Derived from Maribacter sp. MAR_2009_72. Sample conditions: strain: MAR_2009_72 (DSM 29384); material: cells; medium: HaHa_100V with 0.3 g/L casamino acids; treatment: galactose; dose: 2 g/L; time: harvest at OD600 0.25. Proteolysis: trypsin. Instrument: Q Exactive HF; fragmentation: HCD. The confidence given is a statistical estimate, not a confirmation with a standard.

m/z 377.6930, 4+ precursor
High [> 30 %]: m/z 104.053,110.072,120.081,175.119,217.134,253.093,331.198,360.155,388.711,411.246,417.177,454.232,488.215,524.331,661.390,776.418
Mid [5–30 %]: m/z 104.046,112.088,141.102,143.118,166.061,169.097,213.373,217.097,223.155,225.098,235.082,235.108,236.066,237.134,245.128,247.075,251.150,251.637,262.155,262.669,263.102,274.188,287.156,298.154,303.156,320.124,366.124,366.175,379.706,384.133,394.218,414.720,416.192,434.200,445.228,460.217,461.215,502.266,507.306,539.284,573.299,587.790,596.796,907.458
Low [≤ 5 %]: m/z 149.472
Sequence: APFDGIMDHLHVR [firm, 99%]
Theoretical neutral mass: 1506.7402 Da
Error: +1.8 ppm
Stretches of unproven order: A1-P2
Labelled peaks: y1+ (175.119), y2+ (274.188), y3+ (411.246), y4+ (524.331), y4++ (262.669), y5+ (661.390), y5++ (331.198), y6+ (776.418), y6++ (388.711), y7+ (907.458), y7++ (454.232), y7+++ (303.156), y9++ (539.284), y10++ (596.796), b2+ (169.097), b5+ (488.215), y3-NH3+ (394.218), y4-NH3+ (507.306), y6-H2O++ (379.706), y7-H2O++ (445.228), y8-NH3++ (502.266), y10-H2O++ (587.790), b3-H2O+ (298.154), a2+ (141.102), a5+ (460.217), int. PF-CO (217.134), int. HL-CO (223.155), int. DH-CO (225.098), int. FD-CO (235.108), int. HV (237.134), int. PF (245.128), int. MD (247.075), int. HL (251.150), int. DH (253.093), int. FD (263.102), int. FDG (320.124), int. PFD (360.155), int. DHL (366.175), int. MDH (384.133), int. PFDG (417.177), immonium M (104.053), immonium H (110.072), immonium R-NH3 (112.088), immonium F (120.081)